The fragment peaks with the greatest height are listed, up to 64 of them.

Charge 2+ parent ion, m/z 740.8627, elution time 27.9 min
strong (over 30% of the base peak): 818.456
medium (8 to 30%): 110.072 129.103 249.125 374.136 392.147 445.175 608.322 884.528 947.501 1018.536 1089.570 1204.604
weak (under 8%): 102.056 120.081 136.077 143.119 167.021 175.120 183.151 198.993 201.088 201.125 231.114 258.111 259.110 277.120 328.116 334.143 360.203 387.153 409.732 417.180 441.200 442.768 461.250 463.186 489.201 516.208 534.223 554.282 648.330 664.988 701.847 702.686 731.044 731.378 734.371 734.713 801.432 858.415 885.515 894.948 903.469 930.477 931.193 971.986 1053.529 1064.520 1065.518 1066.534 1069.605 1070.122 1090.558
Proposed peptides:
* EFDAAEPIFTGQR (confident)
Mods: none; Theoretical neutral mass: 1479.6994 Da; Precursor mass error: +7.7 ppm; Share of listed intensity explained: 63%; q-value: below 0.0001; Source protein: Integrase (C3Y92_20620, A0A4P6HQU1); Observed mass: 1479.711 Da; Stretches of unproven order: E1-F2, P7-I8, G11-Q12
Marked peaks: {"102.056": "a1+", "120.081": "Imm-F", "175.120": "y1+", "201.088": "internal-AE", "249.125": "a2+", "258.111": "internal-DAA", "259.110": "b2-H2O+", "277.120": "b2+", "334.143": "internal-FDA", "360.203": "y3+", "374.136": "b3-H2O+", "387.153": "internal-DAAE", "392.147": "b3+", "409.732": "y7++", "445.175": "b4-H2O+", "461.250": "y4+", "463.186": "b4+", "516.208": "b5-H2O+", "534.223": "b5+", "608.322": "y5+", "801.432": "y7-NH3+", "818.456": "y7+", "930.477": "y8-NH3+", "947.501": "y8+", "1018.536": "y9+", "1089.570": "y10+", "1204.604": "y11+"}

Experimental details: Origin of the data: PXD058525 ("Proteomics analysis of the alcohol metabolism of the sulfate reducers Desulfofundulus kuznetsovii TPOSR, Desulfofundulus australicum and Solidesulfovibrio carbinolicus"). Sample conditions: material: cells; genotype: wild type; treatment: electron donor: ethanol; dose: 20 mM; medium: sulfate basal medium with cobalt and vitamin B12; time: mid-exponential phase. The protease used was trypsin. Acquisition details: instrument Orbitrap Exploris 480, fragmentation HCD.